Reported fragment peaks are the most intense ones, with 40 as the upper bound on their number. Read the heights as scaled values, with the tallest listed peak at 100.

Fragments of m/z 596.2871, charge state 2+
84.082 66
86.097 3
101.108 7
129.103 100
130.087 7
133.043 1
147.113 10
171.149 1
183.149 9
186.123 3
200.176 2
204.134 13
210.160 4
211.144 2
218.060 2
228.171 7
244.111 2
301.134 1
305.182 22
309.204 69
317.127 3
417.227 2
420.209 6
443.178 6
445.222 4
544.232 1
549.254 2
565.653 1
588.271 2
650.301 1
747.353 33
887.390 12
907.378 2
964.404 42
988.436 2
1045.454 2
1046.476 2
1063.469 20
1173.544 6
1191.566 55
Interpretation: KVGC(cam)PTEDTGK, very strong, 99%
Mods: carbamidomethylation on C4; Calculated monoisotopic mass: 1190.5601 Da; Explained intensity: 81%; Bonds covered: 10 of 10; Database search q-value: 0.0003; Taxon: Mus musculus
Annotated peaks:
- y1+, 147.113
- y2+, 204.134
- y3+, 305.182
- y4+, 420.209
- y5+, 549.254
- y6+, 650.301
- y7+, 747.353
- y8+, 907.378
- y9+, 964.404
- y10+, 1063.469
- b2+, 228.171
- b4+, 445.222
- b8+, 887.390
- b9+, 988.436
- b10+, 1045.454
- y1-H2O+, 129.103
- y1-NH3+, 130.087
- y2-H2O+, 186.123
- b2-H2O+, 210.160
- b2-NH3+, 211.144
- a1+, 101.108
- a2+, 200.176
- a4+, 417.227
- parent+, 1191.566
- internal VGC(cam), 317.127
- internal PTED, 443.178
- imm K-NH3, 84.082
- imm C(cam), 133.043

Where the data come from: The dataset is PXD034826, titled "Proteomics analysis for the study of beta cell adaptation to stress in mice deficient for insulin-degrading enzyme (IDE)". Origin (species): Mus musculus. Sample details: strain: NOD; material: pancreatic islets. Peptides were generated by digestion with trypsin. Run on timsTOF. Note that fragments of known charge are reported as if singly charged.